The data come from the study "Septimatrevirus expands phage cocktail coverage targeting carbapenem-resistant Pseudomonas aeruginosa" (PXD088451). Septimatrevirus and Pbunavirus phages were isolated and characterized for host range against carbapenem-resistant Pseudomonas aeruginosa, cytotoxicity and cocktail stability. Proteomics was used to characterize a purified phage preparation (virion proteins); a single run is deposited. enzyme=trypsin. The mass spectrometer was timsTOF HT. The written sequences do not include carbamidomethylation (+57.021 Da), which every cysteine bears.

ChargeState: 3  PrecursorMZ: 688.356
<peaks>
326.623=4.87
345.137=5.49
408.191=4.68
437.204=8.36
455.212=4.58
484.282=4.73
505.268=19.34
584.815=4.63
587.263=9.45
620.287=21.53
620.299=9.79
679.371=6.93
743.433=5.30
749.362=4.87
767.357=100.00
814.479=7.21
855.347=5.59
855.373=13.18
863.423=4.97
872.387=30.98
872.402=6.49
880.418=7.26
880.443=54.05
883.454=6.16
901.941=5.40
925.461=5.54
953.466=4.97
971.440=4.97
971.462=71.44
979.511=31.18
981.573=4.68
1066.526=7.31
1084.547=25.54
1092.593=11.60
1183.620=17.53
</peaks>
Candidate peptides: {"QVAQCIDGVLVLFDTEQK": 0.90}
Modified residues: only the fixed ones
Theoretical neutral mass: 2062.0405 Da
Cleavages seen: 8 of 17
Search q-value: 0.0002
Order not shown by the fragments: Q1-C5, I6-G8, T15-K18
Peak identities:
505.268  y4
620.287  y5
767.357  y6
880.443  y7
979.511  y8
1092.593  y9
587.263  b5
872.387  b8
971.462  b9
1084.547  b10
1183.620  b11
863.423  y7-NH3
855.373  b8-NH3
1066.526  b10-H2O